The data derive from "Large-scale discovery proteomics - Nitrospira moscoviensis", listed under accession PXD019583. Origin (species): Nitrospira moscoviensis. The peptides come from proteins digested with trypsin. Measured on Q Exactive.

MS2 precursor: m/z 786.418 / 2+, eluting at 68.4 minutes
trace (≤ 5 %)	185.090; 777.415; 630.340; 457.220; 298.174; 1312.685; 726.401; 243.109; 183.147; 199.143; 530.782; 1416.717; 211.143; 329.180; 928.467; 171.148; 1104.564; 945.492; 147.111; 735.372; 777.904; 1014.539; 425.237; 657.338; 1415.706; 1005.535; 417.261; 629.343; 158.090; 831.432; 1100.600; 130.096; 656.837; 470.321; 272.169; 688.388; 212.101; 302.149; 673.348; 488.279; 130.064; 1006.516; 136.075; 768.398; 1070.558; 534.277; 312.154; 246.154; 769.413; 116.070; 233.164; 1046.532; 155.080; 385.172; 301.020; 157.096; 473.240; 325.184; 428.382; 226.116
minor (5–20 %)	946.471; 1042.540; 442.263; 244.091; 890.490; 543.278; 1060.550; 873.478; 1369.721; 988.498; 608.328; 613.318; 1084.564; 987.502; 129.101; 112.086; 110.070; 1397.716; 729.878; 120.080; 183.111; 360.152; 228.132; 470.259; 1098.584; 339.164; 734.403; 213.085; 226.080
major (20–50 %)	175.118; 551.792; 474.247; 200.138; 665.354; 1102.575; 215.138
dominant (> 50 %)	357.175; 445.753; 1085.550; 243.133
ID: LENIPDFIRPMAR (secure)
Modifications: none | Matched intensity: 79% | Backbone bonds with an ion: 9 of 12 | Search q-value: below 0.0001 | Source protein: Light-independent protochlorophyllide reductase subunit B-like C-terminal domain-containing protein (NITMOv2_0340, A0A0K2G743) | Neutral mass: 1570.821 Da
Labelled peaks: 112.086 immonium R-17 | 120.080 immonium F | 158.090 y1-17 | 175.118 y1 | 183.147 internal IP-28 | 185.090 internal PD-28 | 200.138 internal NI-28 | 211.143 internal IP | 213.085 internal PD | 215.138 a2 | 226.080 internal EN-18 | 228.132 internal NI | 243.133 b2 | 244.091 internal EN | 246.154 y2 | 325.184 internal NIP | 329.180 a3 | 339.164 b3-18 | 357.175 b3 | 360.152 internal PDF | 417.261 internal FIR | 442.263 a4 | 445.753 y7^2 | 457.220 y4-17 | 470.259 b4 | 473.240 internal IPDF | 474.247 y4 | 543.278 y9-17^2 | 551.792 y9^2 | 608.328 y10^2 | 613.318 y5-17 | 630.340 y5 | 656.837 y11-17^2 | 657.338 y11-17^2 13C | 665.354 y11^2 | 726.401 y6-17 | 729.878 y12^2 | 777.415 prec-18^2 | 777.904 prec-17^2 | 873.478 y7-17 | 890.490 y7 | 988.498 y8-17 | 1084.564 y9-18 | 1085.550 y9-17 | 1098.584 b9 | 1102.575 y9 | 1312.685 y11-17 | 1369.721 a12 | 1397.716 b12